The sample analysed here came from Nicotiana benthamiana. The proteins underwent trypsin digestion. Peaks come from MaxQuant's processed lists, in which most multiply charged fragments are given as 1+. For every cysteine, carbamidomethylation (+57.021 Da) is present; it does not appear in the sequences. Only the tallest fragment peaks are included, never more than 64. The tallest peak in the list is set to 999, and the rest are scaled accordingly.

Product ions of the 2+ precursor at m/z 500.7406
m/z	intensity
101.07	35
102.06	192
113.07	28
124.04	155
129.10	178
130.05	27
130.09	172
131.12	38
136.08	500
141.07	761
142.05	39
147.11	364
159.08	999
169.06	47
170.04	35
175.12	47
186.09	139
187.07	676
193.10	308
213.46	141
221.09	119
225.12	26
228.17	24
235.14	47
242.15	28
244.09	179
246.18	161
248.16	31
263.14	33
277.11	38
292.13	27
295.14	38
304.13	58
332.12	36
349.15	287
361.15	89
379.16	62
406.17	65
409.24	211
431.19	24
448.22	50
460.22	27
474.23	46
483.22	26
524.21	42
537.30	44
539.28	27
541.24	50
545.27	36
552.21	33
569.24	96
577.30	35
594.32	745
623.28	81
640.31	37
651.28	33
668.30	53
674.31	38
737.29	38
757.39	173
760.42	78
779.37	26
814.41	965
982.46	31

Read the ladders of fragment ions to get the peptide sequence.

In neutral form, the 2+ precursor at m/z 500.7406 has a mass of 999.467 Da.

Beginning at water plus a proton (19.018), read the y ions from the C-terminus:
y1 147.11: +128.09 = K
y2 246.18: +99.07 = V
y3 409.24: +163.06 = Y
y4 537.30: +128.06 = Q
y5 594.32: +57.02 = G
y6 757.39: +163.07 = Y
y7 814.41: +57.02 = G
Difference between MH+ and the last y ion: 186.06 = a gap that may be W, or A + D, or E + G (this step gives no order)

With a proton (1.007) as the starting point, the b ladder from the N-terminus reads:
b? 187.07: +186.06 = a gap that may be W, or A + D, or E + G (this step gives no order)
b? 244.09: +57.02 = G

Reading, N- to C-terminus: [gap 186.06]GYGQYVK (unresolved stretches are given as masses).

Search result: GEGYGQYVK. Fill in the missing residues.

The gap of 186.06 is GE, calculated 186.064.
Peptide mass: 999.466 Da (calculated).

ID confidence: 99%
Assigned peaks: [(101.07, "Q immonium"), (102.06, "E immonium"), (129.10, "y_1-H2O"), (130.09, "y_1-NH3"), (136.08, "Y immonium"), (147.11, "y_1"), (159.08, "a_2"), (169.06, "b_2-H2O"), (186.09, "internal-GQ"), (187.07, "b_2"), (193.10, "internal-GY-CO"), (221.09, "internal-GY"), (228.17, "y_2-H2O"), (244.09, "b_3"), (246.18, "y_2"), (292.13, "internal-QY"), (349.15, "internal-YGQ"), (406.17, "internal-GYGQ"), (409.24, "y_3"), (448.22, "internal-GQYV"), (537.30, "y_4"), (577.30, "y_5-NH3"), (594.32, "y_5"), (737.29, "b_7-H2O"), (757.39, "y_6"), (814.41, "y_7")]